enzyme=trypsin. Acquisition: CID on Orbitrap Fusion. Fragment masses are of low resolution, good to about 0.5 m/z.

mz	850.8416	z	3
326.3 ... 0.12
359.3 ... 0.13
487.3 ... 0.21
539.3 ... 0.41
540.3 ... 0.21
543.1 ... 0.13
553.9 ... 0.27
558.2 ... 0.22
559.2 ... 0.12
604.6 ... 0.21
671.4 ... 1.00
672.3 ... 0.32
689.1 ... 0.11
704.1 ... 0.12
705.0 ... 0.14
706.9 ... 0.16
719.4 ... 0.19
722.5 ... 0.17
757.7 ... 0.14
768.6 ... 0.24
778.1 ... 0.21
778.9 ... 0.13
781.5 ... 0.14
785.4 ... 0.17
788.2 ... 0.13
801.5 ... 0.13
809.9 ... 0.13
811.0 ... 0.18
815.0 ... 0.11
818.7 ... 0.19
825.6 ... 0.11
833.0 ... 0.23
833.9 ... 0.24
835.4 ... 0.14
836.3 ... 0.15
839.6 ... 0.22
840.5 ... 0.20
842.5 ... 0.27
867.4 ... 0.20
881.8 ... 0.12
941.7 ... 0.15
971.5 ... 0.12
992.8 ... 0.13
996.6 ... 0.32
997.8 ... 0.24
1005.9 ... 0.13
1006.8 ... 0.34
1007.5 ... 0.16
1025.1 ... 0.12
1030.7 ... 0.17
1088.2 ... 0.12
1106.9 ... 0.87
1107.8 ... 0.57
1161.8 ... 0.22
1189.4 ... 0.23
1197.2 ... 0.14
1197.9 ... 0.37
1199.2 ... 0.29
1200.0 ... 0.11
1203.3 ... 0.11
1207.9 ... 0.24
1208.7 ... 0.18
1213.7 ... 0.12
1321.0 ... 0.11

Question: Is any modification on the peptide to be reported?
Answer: Yes: a TMT 6/10/11-plex tag on the N-terminus and a TMT 6/10/11-plex tag on K15.

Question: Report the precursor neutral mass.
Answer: The neutral mass is 2549.503 Da, from (m/z − 1.00728) × 3.

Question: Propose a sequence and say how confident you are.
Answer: [TMT6plex]-EGAALPVEFSLTPLK[TMT6plex]PGPLR (prob. 0.99)

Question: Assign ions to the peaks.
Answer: y(5)+ = 539.3, y(8)+ = 1106.9, y(9)+ = 1207.9, y(9)++ = 604.6, y(10)+ = 1321.0, y(12)++ = 778.1, y(13)++ = 842.5, y(17)+++ = 689.1, b(1)+ = 359.3, b(3)+ = 487.3, b(4)+ = 558.2, b(5)+ = 671.4, b(6)+ = 768.6, b(7)+ = 867.4, b(8)+ = 996.6, b(15)++ = 1006.8, b(5)+ isotope = 672.3, b(8)+ isotope = 997.8, y(8)+ isotope = 1107.8

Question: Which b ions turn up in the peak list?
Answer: b1, b3, b4, b5, b6, b7, b8 and b15.

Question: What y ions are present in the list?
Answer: y5, y8, y9, y10, y12, y13 and y17.

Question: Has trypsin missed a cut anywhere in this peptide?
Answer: Zero missed sites.

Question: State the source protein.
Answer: Deleted in lung and esophageal cancer protein 1 (PAPYR_3888, A0ABQ8UNX1), residues 1226 to 1245.